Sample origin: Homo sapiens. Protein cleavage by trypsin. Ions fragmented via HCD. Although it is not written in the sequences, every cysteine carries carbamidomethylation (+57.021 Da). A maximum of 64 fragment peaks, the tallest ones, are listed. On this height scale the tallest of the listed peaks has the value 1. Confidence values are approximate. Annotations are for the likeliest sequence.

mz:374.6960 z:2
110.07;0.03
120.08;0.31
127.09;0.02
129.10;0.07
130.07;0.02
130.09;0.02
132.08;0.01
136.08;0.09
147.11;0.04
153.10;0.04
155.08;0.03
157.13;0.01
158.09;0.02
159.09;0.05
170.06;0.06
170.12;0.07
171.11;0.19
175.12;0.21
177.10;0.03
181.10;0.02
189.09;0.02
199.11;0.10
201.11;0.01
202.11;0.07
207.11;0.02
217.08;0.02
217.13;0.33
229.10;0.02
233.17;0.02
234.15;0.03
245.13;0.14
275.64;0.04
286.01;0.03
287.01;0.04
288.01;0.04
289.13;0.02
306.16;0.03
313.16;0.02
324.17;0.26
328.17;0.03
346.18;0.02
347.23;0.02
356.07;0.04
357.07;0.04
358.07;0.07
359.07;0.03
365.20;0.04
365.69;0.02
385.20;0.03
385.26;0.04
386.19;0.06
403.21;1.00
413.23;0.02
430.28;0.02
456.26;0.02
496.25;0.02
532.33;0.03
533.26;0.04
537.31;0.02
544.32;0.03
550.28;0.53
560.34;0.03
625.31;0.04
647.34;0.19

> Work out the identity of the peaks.
| m/z | ion |
|---|---|
| 175.12 | y1 +R |
| 306.16 | y2 +M |
| 403.21 | y3 +P |
| 550.28 | y4 +F |
| 275.64 | y4^2 |
| 647.34 | y5 +P |
| 324.17 | y5^2 |
| 199.11 | b2 +TP |
| 346.18 | b3 +F |
| 158.09 | y1-NH3 |
| 289.13 | y2-NH3 |
| 385.20 | y3-H2O |
| 386.19 | y3-NH3 |
| 533.26 | y4-NH3 |
| 181.10 | b2-H2O |
| 328.17 | b3-H2O |
| 171.11 | a2 |
| 201.11 | int PM-CO |
| 217.13 | int PF-CO |
| 229.10 | int PM |
| 245.13 | int PF |
| 120.08 | Imm-F |

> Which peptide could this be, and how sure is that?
{"TPFPMR": "99%"}

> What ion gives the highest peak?
m/z 403.21 is assigned as y3, that is, the last 3 residues (PMR), charge 1+.

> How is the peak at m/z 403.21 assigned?
That peak, m/z 403.21, is y3: the last 3 residues (PMR), charge 1+.